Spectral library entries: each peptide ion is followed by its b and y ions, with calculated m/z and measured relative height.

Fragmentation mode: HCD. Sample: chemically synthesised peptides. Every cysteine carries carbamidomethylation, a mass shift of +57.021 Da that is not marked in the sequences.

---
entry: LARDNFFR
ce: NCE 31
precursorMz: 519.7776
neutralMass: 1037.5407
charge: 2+
masses: [175.119, 185.128, 322.187, 341.230, 427.717, 456.257, 463.236, 469.256, 570.299, 583.299, 698.326, 717.368, 864.436]
heights: [100, 19, 17, 16, 14, 63, 13, 10, 26, 82, 61, 74, 66]
annotation: ["y1", "b2", "y2", "b3", "y6²⁺", "b4", "y7²⁺", "y3", "b5", "y4", "y5", "b6", "b7"]

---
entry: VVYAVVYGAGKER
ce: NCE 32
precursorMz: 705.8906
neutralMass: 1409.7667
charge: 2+
masses: [175.119, 199.144, 362.207, 433.245, 525.291, 532.313, 560.315, 606.822, 617.337, 780.400, 879.468, 978.537, 1049.574, 1212.637]
heights: [33, 45, 29, 64, 19, 31, 14, 25, 47, 100, 90, 36, 28, 24]
annotation: ["y1", "b2", "b3", "b4", "y10²⁺", "b5", "y5", "y11²⁺", "y6", "y7", "y8", "y9", "y10", "y11"]

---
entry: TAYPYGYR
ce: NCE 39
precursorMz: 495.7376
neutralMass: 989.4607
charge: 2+
masses: [173.092, 175.119, 328.164, 336.155, 338.182, 395.204, 558.267, 655.320, 818.383, 889.420]
heights: [32, 47, 26, 3, 5, 23, 40, 100, 19, 3]
annotation: ["b2", "y1", "y5²⁺", "b3", "y2", "y3", "y4", "y5", "y6", "y7"]